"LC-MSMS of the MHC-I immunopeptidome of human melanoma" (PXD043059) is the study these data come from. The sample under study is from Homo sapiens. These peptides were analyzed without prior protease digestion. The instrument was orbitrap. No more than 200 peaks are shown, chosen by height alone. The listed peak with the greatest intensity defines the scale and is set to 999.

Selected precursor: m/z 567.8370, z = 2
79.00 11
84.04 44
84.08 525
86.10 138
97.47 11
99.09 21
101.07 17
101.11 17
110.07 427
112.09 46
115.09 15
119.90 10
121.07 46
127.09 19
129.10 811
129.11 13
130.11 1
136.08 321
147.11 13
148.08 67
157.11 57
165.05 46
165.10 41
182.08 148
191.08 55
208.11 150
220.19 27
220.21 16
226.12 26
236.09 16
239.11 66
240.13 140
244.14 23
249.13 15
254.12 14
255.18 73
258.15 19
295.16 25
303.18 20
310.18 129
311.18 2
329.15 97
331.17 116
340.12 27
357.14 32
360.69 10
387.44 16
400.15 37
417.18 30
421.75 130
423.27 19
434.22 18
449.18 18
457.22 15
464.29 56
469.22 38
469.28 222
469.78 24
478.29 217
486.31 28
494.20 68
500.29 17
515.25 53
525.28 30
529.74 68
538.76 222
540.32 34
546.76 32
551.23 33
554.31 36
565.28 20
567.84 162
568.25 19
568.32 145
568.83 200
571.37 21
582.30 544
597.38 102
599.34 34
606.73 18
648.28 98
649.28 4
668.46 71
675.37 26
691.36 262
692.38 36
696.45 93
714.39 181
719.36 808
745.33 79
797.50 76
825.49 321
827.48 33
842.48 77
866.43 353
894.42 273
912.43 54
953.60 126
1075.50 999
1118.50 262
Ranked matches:
#1 RLQAKVEKY	98%
Modifications: none; Monoisotopic mass: 1133.6557 Da; Error: +3.3 ppm; Cleavages seen: 5 of 8; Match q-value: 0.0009; Protein match: Bridging integrator 3 (BIN3, Q9NQY0); Location: 137-145; Species: Homo sapiens; Stretches of unproven order: R1-A4
Peaks accounted for: 182.08 y1 | 310.18 y2 | 469.28 b4 | 597.38 b5 | 696.45 b6 | 825.49 b7 | 953.60 b8 | 129.11 a1 | 668.46 a6 | 797.50 a7 | 84.04 imm. E-H2O | 84.08 imm. K-NH3 | 86.10 imm. L/I | 101.07 imm. Q | 101.11 imm. K | 112.09 imm. R-NH3 | 136.08 imm. Y | 311.18 y2 isotope